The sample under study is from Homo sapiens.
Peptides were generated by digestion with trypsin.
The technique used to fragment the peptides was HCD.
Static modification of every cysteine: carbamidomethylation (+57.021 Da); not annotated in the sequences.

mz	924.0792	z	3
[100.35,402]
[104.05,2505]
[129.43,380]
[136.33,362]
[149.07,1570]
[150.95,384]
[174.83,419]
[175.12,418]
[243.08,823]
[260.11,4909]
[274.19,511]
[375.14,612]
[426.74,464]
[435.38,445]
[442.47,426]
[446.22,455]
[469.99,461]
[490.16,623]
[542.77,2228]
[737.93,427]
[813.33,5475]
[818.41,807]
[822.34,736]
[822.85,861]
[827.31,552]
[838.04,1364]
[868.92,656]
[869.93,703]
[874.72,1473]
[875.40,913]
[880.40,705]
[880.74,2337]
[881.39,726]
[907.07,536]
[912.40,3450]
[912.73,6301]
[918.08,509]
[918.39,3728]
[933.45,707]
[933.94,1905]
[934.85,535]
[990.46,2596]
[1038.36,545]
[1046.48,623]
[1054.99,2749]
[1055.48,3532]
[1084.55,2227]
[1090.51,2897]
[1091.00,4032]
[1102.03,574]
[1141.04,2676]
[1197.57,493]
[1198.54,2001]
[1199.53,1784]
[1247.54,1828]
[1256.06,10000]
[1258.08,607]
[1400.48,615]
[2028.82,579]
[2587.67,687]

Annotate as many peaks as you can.
175.12 [y1 +R] | 446.22 [y7++] | 818.41 [y13++] | 868.92 [y14++ +T] | 933.45 [y15++ +E] | 990.46 [y16++ +N] | 1054.99 [y17++ +E] | 1090.51 [y18++ +A] | 1141.04 [y19++ +T] | 1198.54 [y20++ +D] | 1256.06 [y21++ +N[Deamidated]] | 880.40 [y22+++ +Q] | 260.11 [b2 +MQ] | 375.14 [b3 +N[Deamidated]] | 490.16 [b4 +D] | 1046.48 [y17-NH3++] | 1247.54 [y21-NH3++] | 243.08 [b2-NH3] | 918.08 [precursor-H2O+++] | 918.39 [precursor-NH3+++] | 104.05 [imm(M)]

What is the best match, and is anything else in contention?
MQN[Deamidated]DTAENETTEKEEKSESRQER
Posterior probability: 99%